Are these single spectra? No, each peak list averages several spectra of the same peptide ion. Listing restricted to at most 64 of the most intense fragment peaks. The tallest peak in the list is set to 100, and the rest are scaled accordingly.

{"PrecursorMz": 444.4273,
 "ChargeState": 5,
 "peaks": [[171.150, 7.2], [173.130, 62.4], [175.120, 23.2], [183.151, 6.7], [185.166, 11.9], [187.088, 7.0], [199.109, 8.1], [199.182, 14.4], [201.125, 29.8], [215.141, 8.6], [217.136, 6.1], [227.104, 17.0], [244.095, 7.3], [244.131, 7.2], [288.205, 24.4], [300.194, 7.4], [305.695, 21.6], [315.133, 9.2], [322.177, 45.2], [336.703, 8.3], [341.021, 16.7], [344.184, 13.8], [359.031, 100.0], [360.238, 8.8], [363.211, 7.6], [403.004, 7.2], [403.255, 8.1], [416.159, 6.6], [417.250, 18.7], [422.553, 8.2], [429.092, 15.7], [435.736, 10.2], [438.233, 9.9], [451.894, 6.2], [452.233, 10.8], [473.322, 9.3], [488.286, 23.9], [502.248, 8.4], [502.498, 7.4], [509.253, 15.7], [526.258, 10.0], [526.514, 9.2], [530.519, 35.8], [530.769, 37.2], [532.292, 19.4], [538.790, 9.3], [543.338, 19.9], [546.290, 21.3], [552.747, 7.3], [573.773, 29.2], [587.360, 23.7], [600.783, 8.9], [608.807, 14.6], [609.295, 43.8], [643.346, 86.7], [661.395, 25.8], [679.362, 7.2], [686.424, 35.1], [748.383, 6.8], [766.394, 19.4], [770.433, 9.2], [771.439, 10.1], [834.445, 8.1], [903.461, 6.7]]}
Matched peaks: 643.346 is y5, 322.177 is y5 2+, 288.205 is y2, 175.120 is y1, 546.290 is y4, 532.292 is internal LRFD, 417.250 is y3, 608.807 is y10 2+, 185.166 is a2, 771.439 is y6, 315.133 is internal NEA, 451.894 is y11 3+
Peptide candidates:
#1 VLRFDFSHNEAMKPEEIR (90%)
Modifications: none; Chemical formula: C98H152N28O29S; Share of listed intensity explained: 25%; Residues the ladder does not order: V1-S7, N9-M12

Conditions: Species sampled: Escherichia coli. How were the ions fragmented? By HCD.